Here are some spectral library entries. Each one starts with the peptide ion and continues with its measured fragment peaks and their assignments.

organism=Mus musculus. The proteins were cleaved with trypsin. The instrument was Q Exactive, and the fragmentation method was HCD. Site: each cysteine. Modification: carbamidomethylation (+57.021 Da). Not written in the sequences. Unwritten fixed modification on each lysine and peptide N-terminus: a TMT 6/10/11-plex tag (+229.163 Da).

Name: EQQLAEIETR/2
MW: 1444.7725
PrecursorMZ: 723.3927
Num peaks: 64
101.071 49 immonium Q
102.056 161 immonium E
110.072 80
112.087 70 immonium R-NH3
115.087 62
116.071 74
120.081 91
136.076 68
144.077 72
158.093 176 y1-NH3
158.118 48
159.077 99
173.150 70
175.119 539 y1
175.156 46
176.160 70
184.072 62
186.153 68
188.160 98
195.077 65
201.088 85 internal AE
213.087 80 internal ET-H2O
215.139 44
230.170 999 cleaved tag
231.098 56 internal ET
232.141 59
240.098 44
248.181 44
259.141 95 y2-NH3
276.167 634 y2
288.203 50
331.218 180 a1
359.213 242 b1
364.711 46
376.276 378
459.278 52 a2
463.308 67
487.273 123 b2
487.308 88
501.291 79
504.299 46
518.294 155 y4
546.383 52
578.335 45
587.335 59 a3
615.331 300 b3
652.387 65
700.419 45 a4
714.387 49 parent-H2O 2+
717.399 48
718.375 71 y6
728.415 210 b4
785.391 61
799.453 167 b5
831.458 78 y7
928.496 380 b6
1041.579 62 b7
1069.559 46 y9-H2O
1071.556 46
1087.577 66 y9
1170.619 58 b8
1216.622 45
1288.655 162
1290.660 177
How sure: 99%